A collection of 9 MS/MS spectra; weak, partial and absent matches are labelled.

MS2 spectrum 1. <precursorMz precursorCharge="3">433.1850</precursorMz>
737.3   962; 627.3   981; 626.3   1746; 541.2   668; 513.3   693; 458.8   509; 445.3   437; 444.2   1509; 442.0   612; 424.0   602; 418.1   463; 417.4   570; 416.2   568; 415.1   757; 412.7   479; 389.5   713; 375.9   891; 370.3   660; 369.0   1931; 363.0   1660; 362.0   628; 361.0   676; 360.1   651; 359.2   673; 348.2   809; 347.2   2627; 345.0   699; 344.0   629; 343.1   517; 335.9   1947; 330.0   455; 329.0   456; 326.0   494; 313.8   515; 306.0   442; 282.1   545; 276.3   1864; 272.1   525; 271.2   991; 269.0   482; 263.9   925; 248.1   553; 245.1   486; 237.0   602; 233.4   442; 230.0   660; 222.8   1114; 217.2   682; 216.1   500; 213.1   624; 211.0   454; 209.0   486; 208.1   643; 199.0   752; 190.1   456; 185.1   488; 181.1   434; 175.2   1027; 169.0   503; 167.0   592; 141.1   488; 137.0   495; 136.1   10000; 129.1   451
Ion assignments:
- y1 +R, 175.2
- y2 +T, 276.3
- y3 +A, 347.2
- y4 +P, 444.2
- y4(2+), 222.8
- y6(2+) +LS[Phospho], 363.0
- b2 +ND, 230.0
- b3 +E, 359.2
- y6-98, 626.3
- y4 13C, 445.3
Leading candidate: NDESQLS[Phospho]PATR
Conf.: 95%
Next best: n/a
Matched intensity: 23%

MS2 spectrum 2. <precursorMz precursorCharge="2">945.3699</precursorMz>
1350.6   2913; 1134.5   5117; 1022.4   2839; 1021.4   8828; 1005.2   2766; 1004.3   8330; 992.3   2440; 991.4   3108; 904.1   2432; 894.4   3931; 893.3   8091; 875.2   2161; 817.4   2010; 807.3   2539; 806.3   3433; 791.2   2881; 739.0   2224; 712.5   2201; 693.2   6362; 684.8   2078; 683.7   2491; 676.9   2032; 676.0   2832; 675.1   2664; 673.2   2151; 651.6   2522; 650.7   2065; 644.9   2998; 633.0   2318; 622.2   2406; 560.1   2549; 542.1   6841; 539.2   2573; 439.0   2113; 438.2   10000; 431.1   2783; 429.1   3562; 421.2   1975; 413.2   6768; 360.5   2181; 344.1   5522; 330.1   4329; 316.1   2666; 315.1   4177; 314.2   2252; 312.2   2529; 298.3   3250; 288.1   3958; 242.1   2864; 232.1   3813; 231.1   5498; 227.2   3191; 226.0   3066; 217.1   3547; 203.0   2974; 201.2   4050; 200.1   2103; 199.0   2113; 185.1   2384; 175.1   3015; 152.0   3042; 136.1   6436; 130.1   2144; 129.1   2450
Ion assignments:
- y1 +R, 175.1
- b2 +DD, 231.1
- b3 +I, 344.1
- b4 +S, 431.1
- b5 +E, 560.1
- b6 +I, 673.2
- y4-98, 438.2
- y7-98, 791.2
- y9-98, 991.4
- b4-18, 413.2
- b5-18, 542.1
- a2, 203.0
- y4-98 13C, 439.0
- y9-98 13C, 992.3
Leading candidate: DDISEIQSLAS[Phospho]DHS[Phospho]GR
Conf.: 98%
Next best: n/a
Matched intensity: 26%

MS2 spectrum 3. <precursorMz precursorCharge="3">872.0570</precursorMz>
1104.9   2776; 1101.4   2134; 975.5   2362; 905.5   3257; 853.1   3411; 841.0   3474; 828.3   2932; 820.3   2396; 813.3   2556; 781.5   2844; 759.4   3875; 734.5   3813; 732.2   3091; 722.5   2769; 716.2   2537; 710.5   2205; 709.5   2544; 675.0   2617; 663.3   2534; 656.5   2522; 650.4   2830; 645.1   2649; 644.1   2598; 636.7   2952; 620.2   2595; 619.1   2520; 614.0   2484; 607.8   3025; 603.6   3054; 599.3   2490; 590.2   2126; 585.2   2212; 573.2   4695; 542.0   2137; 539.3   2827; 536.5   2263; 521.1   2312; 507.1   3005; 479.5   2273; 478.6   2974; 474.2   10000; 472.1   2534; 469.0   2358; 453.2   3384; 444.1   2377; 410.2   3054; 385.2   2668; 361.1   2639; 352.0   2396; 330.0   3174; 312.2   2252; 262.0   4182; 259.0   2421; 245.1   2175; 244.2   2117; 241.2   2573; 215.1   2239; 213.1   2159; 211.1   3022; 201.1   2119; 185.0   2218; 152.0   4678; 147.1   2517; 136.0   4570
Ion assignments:
- y1 +K, 147.1
- y2 +D, 262.0
- y3 +V, 361.1
- y4 +L, 474.2
- y5 +V, 573.2
- y7 +DA, 759.4
- y9 +ES, 975.5
- y11(2+) +TE, 603.6
- y22(3+), 853.1
- b14(2+), 820.3
- b9-98(2+), 478.6
- b12-98(2+), 656.5
- a7, 732.2
Leading candidate: GSS[Phospho]PDVHT[Phospho]LLEITEESDAVLVDK
Conf.: 60%
Next best: GS[Phospho]SPDVHT[Phospho]LLEITEESDAVLVDK (confidence 15%); GS[Phospho]S[Phospho]PDVHTLLEITEESDAVLVDK (confidence 10%); GSSPDVHT[Phospho]LLEIT[Phospho]EESDAVLVDK (confidence 5%)
Localization is not certain.

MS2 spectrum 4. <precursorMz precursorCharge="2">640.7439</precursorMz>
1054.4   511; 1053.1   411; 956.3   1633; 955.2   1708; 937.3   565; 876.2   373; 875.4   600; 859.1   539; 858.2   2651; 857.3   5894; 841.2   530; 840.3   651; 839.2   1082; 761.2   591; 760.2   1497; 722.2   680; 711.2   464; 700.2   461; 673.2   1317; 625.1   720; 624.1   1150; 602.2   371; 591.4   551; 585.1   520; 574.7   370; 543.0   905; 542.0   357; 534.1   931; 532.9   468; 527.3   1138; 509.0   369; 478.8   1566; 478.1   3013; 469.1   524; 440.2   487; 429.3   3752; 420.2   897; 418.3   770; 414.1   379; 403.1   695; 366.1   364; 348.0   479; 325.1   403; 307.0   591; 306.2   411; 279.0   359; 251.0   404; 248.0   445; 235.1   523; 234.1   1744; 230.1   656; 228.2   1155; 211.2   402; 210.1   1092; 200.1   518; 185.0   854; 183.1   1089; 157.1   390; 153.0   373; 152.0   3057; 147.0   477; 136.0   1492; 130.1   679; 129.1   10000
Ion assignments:
- y1 +K, 147.0
- y2 +S, 234.1
- y8(2+), 478.8
- y9(2+) +P, 527.3
- b2 +KV, 228.2
- b3 +P, 325.1
- y1-18, 129.1
- y4-98, 418.3
- y6-98, 700.2
- y9-98, 955.2
- y9-98(2+), 478.1
- y10-98, 1054.4
- b2-18, 210.1
- a2, 200.1
Leading candidate: KVPSAS[Phospho]DS[Phospho]DSK
Conf.: 65%
Next best: KVPS[Phospho]ASDS[Phospho]DSK (confidence 30%)
Localization is not certain.

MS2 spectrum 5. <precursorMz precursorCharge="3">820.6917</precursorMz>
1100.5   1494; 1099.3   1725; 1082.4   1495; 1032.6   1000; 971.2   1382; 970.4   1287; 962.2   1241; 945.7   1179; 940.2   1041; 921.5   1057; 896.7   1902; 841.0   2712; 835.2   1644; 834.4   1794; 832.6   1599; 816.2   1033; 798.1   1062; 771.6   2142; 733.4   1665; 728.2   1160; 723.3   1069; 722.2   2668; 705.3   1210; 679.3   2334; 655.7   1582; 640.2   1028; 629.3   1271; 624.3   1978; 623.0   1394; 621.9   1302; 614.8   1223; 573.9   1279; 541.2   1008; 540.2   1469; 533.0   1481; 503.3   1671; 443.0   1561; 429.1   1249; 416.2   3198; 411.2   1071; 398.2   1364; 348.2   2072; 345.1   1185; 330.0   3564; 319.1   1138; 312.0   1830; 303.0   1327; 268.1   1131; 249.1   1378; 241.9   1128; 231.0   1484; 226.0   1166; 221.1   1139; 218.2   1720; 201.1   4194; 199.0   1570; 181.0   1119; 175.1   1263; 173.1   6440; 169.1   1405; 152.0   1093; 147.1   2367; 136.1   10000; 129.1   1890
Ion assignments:
- y1 +K, 147.1
- y2 +A, 218.2
- y3 +T, 319.1
- y4 +P, 416.2
- y5 +S, 503.3
- y8 +TTE, 834.4
- b2 +SL, 201.1
- b3 +F, 348.2
- y1-18, 129.1
- y4-18, 398.2
- b18-18(2+), 970.4
- a2, 173.1
- y7 or b7-98, 733.4
Leading candidate: SLFTSQS[Phospho]SGEGEAHQTTESPTAK
Conf.: 30%
Next best: SLFTS[Phospho]QSSGEGEAHQTTESPTAK (confidence 25%); SLFTSQSS[Phospho]GEGEAHQTTESPTAK (confidence 20%); SLFT[Phospho]SQSSGEGEAHQTTESPTAK (confidence 15%)
Localization is not certain.

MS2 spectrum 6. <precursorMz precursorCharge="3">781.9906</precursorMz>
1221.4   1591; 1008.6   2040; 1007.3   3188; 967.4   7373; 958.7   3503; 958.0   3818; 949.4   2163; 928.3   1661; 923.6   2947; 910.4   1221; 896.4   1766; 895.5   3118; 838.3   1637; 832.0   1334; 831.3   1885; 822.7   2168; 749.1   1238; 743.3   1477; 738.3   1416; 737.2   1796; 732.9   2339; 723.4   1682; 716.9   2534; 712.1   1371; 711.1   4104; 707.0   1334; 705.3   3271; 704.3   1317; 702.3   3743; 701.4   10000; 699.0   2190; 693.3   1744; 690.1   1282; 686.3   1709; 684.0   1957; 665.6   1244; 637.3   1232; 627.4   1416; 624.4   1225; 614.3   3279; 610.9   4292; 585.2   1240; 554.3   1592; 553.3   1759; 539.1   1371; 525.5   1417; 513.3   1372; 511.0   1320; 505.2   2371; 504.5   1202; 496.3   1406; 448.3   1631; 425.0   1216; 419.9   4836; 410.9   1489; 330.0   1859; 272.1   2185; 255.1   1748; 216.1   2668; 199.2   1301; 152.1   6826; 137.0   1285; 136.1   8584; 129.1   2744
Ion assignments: no ion series assigned
Leading candidate: unassigned

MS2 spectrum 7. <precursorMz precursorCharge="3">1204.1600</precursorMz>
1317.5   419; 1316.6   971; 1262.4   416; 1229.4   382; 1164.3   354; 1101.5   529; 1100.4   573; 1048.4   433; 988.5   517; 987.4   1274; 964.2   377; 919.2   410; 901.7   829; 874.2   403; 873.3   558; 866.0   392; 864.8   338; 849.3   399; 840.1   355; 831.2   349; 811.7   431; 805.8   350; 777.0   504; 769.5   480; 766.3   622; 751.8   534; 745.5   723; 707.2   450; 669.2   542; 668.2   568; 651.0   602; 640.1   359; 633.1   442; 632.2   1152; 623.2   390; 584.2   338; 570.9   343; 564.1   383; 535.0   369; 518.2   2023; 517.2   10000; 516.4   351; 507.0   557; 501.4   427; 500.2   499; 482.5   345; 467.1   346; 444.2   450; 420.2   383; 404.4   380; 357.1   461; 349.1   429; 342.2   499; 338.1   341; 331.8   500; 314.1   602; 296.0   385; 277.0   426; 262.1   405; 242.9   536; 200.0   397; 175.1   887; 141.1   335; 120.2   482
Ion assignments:
- y1 +R, 175.1
- y2 +S, 262.1
- y3 +S, 349.1
- y4 +A, 420.2
- y5 +P, 517.2
- y6 +D, 632.2
- y7 +L, 745.5
- y8 +Q, 873.3
- y9 +N, 987.4
- y10 +L, 1100.4
- y11 +E, 1229.4
- y12 +S, 1316.6
- b7, 766.3
- b11, 1262.4
- y5-17, 500.2
- b7-98, 668.2
- b8-98, 849.3
- b9-98, 964.2
- b11-98, 1164.3
- a2, 141.1
- y5 13C, 518.2
- y8 13C, 874.2
- y9 13C, 988.5
- y12 13C, 1317.5
Leading candidate: APSS[Phospho]DLDT[Phospho]DAEGDDFELLDQSELNQLDPASSR
Conf.: 45%
Next best: APS[Phospho]SDLDT[Phospho]DAEGDDFELLDQSELNQLDPASSR (confidence 40%)
Localization is not certain.

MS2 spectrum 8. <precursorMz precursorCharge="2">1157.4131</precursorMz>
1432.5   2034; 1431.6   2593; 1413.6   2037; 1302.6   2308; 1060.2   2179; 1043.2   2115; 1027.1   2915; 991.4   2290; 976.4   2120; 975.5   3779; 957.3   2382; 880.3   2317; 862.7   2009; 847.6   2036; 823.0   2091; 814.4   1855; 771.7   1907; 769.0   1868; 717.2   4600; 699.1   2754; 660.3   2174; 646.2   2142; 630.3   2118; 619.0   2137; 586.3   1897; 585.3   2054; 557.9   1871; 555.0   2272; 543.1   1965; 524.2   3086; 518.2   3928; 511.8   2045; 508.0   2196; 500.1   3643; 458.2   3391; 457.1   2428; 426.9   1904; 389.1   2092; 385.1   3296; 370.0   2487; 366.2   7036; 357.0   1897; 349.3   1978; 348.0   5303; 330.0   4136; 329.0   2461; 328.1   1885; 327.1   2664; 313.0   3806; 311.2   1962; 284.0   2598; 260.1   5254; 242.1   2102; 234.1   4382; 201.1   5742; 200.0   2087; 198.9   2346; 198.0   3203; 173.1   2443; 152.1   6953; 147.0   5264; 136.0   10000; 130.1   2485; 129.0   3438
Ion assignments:
- y1 +K, 147.0
- y2 +L, 260.1
- y3 +E, 389.1
- y4 +E, 518.2
- y5 +Q, 646.2
- y6 +A, 717.2
- y8 +EE, 975.5
- b2 +AE, 201.1
- y1-18, 129.0
- y2-18, 242.1
- y11-98, 1302.6
- y12-98, 1431.6
- b4-98, 357.0
- a2, 173.1
- y8 13C, 976.4
- y12-98 13C, 1432.5
Leading candidate: AESS[Phospho]DSGAES[Phospho]EEEEAQEELK
Conf.: 30%
Next best: AES[Phospho]SDSGAES[Phospho]EEEEAQEELK (confidence 25%); AESSDS[Phospho]GAES[Phospho]EEEEAQEELK (confidence 15%); AESS[Phospho]DS[Phospho]GAESEEEEAQEELK (confidence 10%)
Localization is not certain.

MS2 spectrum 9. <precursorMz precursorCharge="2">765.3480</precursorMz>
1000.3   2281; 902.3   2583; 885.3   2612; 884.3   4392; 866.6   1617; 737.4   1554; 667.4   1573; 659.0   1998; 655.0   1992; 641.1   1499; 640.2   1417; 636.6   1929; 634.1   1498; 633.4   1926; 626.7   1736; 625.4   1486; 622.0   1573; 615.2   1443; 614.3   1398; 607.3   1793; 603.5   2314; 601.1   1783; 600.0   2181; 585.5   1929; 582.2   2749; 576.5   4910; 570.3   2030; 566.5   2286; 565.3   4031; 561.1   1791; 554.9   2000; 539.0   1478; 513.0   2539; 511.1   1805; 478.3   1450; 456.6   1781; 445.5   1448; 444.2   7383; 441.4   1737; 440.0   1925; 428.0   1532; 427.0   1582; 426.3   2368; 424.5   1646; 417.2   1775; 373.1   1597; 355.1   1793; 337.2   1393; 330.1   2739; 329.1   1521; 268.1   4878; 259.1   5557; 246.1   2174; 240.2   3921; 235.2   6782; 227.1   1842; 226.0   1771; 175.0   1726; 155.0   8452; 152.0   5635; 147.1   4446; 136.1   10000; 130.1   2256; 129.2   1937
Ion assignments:
- y1 +K, 147.1
- y2 +V, 246.1
- y4 +PT, 444.2
- y9, 1000.3
- b4, 417.2
- y1-17, 130.1
- y3-18, 329.1
- y3-17, 330.1
- y4-18, 426.3
- a2, 235.2
- b9-17 or y9-98, 902.3
Leading candidate: DFPGISNTSS[Phospho]PTVK
Conf.: 75%
Next best: DFPGISNTS[Phospho]SPTVK (confidence 15%); DFPGIS[Phospho]NTSSPTVK (confidence 5%)
Localization is not certain.

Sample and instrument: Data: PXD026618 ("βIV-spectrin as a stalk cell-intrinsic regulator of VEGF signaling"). The origin of the sample is Mus musculus. Cell lysates in-gel digested with trypsin or in-solution digested with sequential TiO2/Fe-NTA phosphopeptide enrichment (n=3 per group); nanoLC-ESI-MS/MS positive mode on Orbitrap Fusion Lumos; Mascot/Scaffold search, Progenesis label-free quantification. Acquisition instrument: Orbitrap Fusion Lumos. MS2 resolution: low (0.5 m/z tolerance).